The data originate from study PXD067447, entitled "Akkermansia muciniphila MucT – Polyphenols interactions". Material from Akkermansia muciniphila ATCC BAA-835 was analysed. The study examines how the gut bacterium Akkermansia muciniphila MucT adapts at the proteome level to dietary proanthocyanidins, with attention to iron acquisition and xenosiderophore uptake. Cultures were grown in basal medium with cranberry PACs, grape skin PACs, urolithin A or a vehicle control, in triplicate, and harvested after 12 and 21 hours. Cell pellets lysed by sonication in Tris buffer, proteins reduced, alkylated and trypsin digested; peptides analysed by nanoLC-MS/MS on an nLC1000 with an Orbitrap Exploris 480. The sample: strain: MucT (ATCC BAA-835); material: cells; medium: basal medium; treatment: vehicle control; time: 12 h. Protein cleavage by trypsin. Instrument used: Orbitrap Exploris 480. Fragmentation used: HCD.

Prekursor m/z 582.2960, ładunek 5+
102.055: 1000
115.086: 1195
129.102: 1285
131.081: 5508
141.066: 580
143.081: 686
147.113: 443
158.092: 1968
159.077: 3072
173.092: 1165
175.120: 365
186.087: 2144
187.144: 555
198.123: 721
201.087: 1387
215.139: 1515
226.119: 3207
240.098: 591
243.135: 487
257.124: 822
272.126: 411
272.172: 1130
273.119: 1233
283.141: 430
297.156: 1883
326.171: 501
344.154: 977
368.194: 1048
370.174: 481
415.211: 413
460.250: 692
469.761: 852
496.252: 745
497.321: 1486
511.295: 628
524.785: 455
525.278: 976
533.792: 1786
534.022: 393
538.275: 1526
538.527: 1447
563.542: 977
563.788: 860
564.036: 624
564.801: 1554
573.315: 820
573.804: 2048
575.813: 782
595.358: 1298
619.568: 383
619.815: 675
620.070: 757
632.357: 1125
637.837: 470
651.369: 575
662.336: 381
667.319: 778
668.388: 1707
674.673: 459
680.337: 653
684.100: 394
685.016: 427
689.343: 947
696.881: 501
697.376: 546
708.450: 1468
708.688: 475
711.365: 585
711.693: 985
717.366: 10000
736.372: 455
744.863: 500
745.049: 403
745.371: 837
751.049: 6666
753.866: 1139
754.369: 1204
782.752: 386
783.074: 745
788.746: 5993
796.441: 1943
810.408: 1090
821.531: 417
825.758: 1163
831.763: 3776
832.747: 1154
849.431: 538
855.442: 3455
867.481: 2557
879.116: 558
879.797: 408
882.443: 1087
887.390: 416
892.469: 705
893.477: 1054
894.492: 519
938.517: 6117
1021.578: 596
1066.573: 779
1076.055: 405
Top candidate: SANAAEITPSRSSNEELEKELNRYAK
Probability correct: 0.99
PTMs: none | Formula: C121H199N37O46 | Theoretical neutral mass: 2906.4370 Da | Error: +2.3 ppm | Bonds covered: 14 of 25 | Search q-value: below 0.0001 | Organism: Akkermansia muciniphila | Precursor neutral mass: 2906.444 Da
Fragment annotation:
y18^3 717.366
y19^3 751.049
y20^3 788.746
a2 131.081
y21^3 831.763
y22^3 855.442
b2 159.077
y1-H2O 129.102
b3 273.119
y10^2 632.357
y7 893.477
imm E 102.055
b4 344.154
internal ANA 257.124
y9^2 575.813
y8^2 511.295
y8 1021.578
b2-H2O 141.066
y23^3 879.116
y11^2 696.881
y1 147.113
y17^3 685.016
internal AAE 272.126